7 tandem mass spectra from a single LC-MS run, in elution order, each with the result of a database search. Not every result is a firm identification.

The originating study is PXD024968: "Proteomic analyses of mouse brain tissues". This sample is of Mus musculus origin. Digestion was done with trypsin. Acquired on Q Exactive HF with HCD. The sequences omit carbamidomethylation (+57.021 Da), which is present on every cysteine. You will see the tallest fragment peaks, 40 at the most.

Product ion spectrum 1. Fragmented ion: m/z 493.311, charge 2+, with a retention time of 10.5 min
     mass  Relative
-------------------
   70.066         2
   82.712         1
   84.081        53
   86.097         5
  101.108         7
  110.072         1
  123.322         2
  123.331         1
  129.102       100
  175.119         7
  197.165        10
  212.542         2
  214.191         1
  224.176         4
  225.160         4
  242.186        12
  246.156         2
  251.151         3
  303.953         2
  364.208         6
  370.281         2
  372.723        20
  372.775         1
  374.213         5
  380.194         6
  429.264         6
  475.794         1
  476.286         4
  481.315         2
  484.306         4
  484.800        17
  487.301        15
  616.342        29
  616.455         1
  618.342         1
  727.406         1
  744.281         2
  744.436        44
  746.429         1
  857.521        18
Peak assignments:
  175.119 y1
  246.156 y2
  374.213 y3
  487.301 y4
  616.342 y5
  744.436 y6
  372.723 y6++
  857.521 y7
  429.264 y7++
  242.186 b2
  370.281 b3
  727.406 y6-NH3
  364.208 y6-NH3++
  224.176 b2-H2O
  225.160 b2-NH3
  481.315 b4-H2O
  101.108 a1
  214.191 a2
  484.306 precursor-H2O++
  484.800 precursor-NH3++
  84.081 imm K-NH3
  86.097 imm L/I
Proposed peptide: KIKELQAR
Chance of being right: 50%
Close rivals: KLKELQAR 50%
I/L variants: identical fragment masses.

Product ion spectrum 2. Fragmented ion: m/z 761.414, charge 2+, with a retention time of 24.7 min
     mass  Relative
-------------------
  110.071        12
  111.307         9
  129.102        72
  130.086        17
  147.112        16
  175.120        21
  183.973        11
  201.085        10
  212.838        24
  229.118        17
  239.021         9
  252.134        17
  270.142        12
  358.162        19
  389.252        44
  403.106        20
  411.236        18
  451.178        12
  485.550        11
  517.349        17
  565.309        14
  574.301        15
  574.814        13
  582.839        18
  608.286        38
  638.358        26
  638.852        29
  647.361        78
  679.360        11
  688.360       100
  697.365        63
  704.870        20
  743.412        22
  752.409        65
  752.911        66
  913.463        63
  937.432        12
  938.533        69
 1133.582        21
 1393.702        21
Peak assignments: none made
Proposed peptide: no peptide assigned

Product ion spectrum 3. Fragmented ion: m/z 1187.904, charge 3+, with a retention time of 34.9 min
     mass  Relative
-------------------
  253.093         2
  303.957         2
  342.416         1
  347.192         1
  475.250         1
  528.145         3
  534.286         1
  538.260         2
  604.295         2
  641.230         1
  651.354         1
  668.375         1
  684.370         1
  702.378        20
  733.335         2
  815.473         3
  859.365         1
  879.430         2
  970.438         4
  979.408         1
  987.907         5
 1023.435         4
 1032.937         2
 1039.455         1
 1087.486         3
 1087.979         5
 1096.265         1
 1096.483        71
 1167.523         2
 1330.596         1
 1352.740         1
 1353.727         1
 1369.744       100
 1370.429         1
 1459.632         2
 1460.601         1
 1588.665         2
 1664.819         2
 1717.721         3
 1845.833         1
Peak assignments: none made
Proposed peptide: not identified

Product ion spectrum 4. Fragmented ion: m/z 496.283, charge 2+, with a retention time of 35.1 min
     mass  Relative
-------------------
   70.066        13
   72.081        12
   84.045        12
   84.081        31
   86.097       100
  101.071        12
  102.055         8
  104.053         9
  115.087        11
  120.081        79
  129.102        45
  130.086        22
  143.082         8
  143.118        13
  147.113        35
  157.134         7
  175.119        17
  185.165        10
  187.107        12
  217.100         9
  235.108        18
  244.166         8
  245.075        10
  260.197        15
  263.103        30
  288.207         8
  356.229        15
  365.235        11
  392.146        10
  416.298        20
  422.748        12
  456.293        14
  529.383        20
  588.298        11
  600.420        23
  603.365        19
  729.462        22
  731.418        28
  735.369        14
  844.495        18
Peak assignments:
  175.119 y1
  416.298 y3
  529.383 y4
  600.420 y5
  729.462 y6
  365.235 y6++
  844.495 y7
  422.748 y7++
  263.103 b2
  392.146 b3
  356.229 y6-H2O++
  235.108 a2
  245.075 int. DE
  84.045 imm E-H2O
  84.081 imm K-NH3
  86.097 imm L/I
  102.055 imm E
  120.081 imm F
Proposed peptide: FDEAIKLR
Chance of being right: 99%
Modified residues: none | Molecular formula: C45H74N12O13 | Intensity explained: 58% | Bonds covered: 6 of 7

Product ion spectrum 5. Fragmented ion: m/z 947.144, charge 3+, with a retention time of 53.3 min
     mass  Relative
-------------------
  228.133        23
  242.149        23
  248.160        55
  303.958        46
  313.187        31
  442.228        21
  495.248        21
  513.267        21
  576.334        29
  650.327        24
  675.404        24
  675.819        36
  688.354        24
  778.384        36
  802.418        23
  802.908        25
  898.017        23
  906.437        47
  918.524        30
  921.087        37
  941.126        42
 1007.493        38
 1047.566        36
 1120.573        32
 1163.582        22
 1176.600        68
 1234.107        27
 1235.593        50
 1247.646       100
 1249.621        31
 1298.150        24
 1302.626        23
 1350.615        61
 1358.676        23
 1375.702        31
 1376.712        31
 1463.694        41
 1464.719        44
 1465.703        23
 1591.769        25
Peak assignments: none made
Proposed peptide: unassigned
Several fragments fit a peptide of similar m/z: ALQEAHQQTLDDLQAEEDKVNTLTK [z=3] - y2 248.160, b3 313.187, b4 442.228, b5 513.267, y5 576.334, b6 650.327, y6 675.404, b7 778.384, b8 906.437, y8 918.524, b9 1007.493, y9 1047.566, b10 1120.573, y11 1247.646, y12 1375.702, b14 1591.769

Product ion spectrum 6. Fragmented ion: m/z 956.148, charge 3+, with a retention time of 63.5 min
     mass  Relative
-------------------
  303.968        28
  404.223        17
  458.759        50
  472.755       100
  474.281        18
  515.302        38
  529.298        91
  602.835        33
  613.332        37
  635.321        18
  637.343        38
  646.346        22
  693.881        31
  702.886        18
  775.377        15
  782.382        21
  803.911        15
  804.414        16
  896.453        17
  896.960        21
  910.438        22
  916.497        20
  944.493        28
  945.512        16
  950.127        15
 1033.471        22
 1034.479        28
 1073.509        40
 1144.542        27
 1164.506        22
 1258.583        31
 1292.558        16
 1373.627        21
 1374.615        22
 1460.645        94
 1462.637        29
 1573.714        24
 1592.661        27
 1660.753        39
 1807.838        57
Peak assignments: none made
Proposed peptide: not identified
Several fragments fit a peptide of similar m/z: KRQEAPPHIFSISDNAYQFMLTDR [z=3] - y5 635.321, y6 782.382, y8 1073.509, y9 1144.542, y10 1258.583, y12 1460.645, y14 1660.753, y15 1807.838

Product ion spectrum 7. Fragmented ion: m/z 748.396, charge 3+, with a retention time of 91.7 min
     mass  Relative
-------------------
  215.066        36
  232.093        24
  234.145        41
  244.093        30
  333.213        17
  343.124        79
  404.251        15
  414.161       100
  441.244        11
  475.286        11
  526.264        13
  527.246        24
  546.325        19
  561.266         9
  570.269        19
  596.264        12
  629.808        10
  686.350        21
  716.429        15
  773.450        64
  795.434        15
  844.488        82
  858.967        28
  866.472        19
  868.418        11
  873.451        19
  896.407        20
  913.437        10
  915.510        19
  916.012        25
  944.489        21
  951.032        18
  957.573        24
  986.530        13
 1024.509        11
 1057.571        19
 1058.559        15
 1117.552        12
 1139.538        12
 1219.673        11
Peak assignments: none made
Proposed peptide: no peptide assigned